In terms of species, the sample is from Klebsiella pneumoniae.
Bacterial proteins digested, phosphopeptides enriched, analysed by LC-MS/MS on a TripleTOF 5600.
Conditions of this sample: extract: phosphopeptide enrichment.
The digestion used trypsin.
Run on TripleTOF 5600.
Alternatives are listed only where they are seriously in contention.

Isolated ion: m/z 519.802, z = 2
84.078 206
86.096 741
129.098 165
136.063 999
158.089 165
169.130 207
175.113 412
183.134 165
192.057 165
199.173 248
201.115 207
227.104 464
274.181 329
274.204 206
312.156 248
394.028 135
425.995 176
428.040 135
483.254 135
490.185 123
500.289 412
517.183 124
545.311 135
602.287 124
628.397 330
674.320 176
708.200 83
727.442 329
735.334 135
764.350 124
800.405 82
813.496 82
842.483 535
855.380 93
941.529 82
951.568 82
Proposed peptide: PVDVKPEVR (98%)
Explained intensity: 20% | Bonds covered: 4 of 8 | From protein: Autonomous glycyl radical cofactor (grcA, A6TCJ1) | Measured neutral mass: 1037.589 Da | Cleavage: one end was not made by the enzyme | Order not shown by the fragments: V4-K5, P6-R9
Annotated peaks:
84.078 206 ?
86.096 741 ?
129.098 165 ?
136.063 999 ?
158.089 165 ?
169.130 207 ?
175.113 412 ?
183.134 165 ?
192.057 165 ?
199.173 248 ?
201.115 207 ?
227.104 464 ?
274.181 329 ?
274.204 206 ?
312.156 248 b(3)
394.028 135 ?
425.995 176 ?
428.040 135 ?
483.254 135 y(4)-NH3
490.185 123 ?
500.289 412 y(4)
517.183 124 ?
545.311 135 ?
602.287 124 ?
628.397 330 ?
674.320 176 ?
708.200 83 ?
727.442 329 y(6)
735.334 135 ?
764.350 124 ?
800.405 82 ?
813.496 82 ?
842.483 535 y(7)
855.380 93 ?
941.529 82 y(8)
951.568 82 ?